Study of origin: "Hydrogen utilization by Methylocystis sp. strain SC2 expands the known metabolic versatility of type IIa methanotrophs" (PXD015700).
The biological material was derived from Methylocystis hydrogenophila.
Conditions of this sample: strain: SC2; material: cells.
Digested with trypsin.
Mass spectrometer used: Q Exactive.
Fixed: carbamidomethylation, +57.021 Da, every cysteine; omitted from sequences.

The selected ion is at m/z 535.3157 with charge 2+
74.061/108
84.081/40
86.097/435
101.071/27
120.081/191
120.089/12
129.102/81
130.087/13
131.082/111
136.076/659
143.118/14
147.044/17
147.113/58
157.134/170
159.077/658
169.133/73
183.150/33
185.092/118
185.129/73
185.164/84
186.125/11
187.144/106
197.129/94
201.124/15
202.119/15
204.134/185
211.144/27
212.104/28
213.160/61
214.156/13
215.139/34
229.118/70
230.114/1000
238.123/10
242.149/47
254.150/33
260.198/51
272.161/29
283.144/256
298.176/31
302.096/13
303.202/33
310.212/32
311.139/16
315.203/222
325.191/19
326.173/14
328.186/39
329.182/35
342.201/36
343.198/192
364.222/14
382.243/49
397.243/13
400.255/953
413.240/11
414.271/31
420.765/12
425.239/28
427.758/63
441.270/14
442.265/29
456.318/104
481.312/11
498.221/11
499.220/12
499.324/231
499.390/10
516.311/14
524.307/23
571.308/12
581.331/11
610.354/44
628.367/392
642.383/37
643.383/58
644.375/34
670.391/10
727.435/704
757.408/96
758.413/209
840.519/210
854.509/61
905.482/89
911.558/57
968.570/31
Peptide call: TGAIVEVPVGK
Confidence: very strong, 99%
Modified residues: none | Chemical formula: C48H84N12O15 | Calculated mass: 1068.6179 Da | Mass error: -1.0 ppm | Matched intensity: 72% | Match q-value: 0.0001
Fragment matches: [(230.114, "b3"), (400.255, "y4"), (727.435, "y7"), (159.077, "b2"), (86.097, "imm. L/I"), (628.367, "y6"), (499.324, "y5"), (315.203, "a4"), (840.519, "y8"), (343.198, "b4"), (204.134, "y2"), (157.134, "int. AI-CO"), (131.082, "a2"), (74.061, "a1"), (197.129, "int. VP"), (185.164, "int. IV-CO"), (129.102, "y1-H2O"), (185.129, "int. AI"), (169.133, "int. VP-CO"), (229.118, "int. VE"), (213.160, "int. IV"), (147.113, "y1"), (911.558, "y9"), (382.243, "y4-H2O"), (242.149, "int. GAI"), (610.354, "y6-H2O"), (84.081, "imm. K-NH3"), (328.186, "int. VEV"), (342.201, "int. IVE"), (303.202, "y3"), (254.150, "int. PVG"), (968.570, "y10"), (414.271, "a5"), (442.265, "b5"), (425.239, "int. VEVP"), (212.104, "b3-H2O"), (202.119, "a3"), (201.124, "int. VE-CO"), (326.173, "int. EVP"), (441.270, "int. IVEV"), (364.222, "y7 2+"), (130.087, "y1-NH3"), (571.308, "b6"), (420.765, "y8 2+"), (413.240, "int. AIVE"), (186.125, "y2-H2O")]